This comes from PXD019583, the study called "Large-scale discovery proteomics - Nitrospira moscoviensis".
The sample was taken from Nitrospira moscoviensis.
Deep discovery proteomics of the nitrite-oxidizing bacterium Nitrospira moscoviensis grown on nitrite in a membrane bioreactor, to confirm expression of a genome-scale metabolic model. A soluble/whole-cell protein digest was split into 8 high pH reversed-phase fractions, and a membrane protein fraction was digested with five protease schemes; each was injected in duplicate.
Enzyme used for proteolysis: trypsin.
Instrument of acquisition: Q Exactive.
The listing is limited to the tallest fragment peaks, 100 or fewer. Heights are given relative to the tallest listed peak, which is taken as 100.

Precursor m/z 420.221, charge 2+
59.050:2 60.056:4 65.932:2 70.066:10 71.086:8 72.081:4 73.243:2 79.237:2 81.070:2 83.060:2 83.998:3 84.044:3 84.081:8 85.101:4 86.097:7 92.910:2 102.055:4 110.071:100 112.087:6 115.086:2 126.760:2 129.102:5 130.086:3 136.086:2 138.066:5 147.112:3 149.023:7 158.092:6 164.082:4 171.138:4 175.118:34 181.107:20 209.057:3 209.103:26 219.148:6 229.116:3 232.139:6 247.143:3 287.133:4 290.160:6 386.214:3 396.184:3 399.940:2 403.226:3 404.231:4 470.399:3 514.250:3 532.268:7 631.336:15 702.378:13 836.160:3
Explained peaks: 175.118 = y1 +R, 403.226 = y3 +VE, 532.268 = y4 +E, 631.336 = y5 +V, 702.378 = y6 +A, 209.103 = b2 +HA, 158.092 = y1-17, 287.133 = y2-17, 290.160 = b3-18, 181.107 = a2, 229.116 = int VE, 72.081 = immonium V, 84.044 = immonium E-18, 102.055 = immonium E, 110.071 = immonium H, 112.087 = immonium R-17
Candidate: HAVEVER (prob. 99%)
Calculated mass: 838.4297 Da; Bond coverage: 5 of 6; From protein: 7-cyano-7-deazaguanine synthase (queC, A0A0K2G9F9); Precursor neutral mass: 838.427 Da; Order not shown by the fragments: V5-E6